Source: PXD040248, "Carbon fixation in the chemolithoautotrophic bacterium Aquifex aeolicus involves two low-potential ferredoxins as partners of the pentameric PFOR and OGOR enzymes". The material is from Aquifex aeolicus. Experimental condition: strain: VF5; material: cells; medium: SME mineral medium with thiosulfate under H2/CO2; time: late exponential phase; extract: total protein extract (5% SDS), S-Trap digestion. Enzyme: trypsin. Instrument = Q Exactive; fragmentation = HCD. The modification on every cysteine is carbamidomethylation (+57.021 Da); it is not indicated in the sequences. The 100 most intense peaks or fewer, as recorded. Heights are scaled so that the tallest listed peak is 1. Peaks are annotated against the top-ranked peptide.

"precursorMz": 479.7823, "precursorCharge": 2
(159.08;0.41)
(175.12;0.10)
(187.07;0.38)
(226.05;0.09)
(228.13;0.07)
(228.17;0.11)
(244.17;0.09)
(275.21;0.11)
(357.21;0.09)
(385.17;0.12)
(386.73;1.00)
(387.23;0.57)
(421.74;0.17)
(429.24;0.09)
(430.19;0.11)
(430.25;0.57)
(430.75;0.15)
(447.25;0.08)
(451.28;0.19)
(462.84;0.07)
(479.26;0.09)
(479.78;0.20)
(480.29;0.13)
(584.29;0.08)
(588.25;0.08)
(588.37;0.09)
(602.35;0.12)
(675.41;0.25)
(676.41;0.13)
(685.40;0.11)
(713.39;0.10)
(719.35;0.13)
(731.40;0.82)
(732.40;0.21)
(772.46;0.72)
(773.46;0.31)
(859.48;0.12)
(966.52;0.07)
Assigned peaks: y5 (602.35) | y6 +E (731.40) | y7 +K (859.48) | y7++ (430.25) | b2 +VK (228.17) | b3 +E (357.21) | b6 +EVQ (713.39) | y7-NH3++ (421.74) | precursor++ (479.78) | y7++ 13C (430.75) | precursor++ 13C (480.29) | y6 13C (732.40)
Best match: VKEEVQVK
Estimated confidence: 0.95
Other possibilities: none
Modifications: none
Theoretical neutral mass: 957.5495 Da
Precursor error: +0.6 ppm
Intensity explained: 34%
Bonds covered: 4 of 7
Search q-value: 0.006
From protein: Probable 6-oxopurine nucleoside phosphorylase (aq_568, O66839)
Protein positions: 18-25
Measured neutral mass: 957.550 Da
Residues whose order the peaks leave open: E4-Q6, V7-K8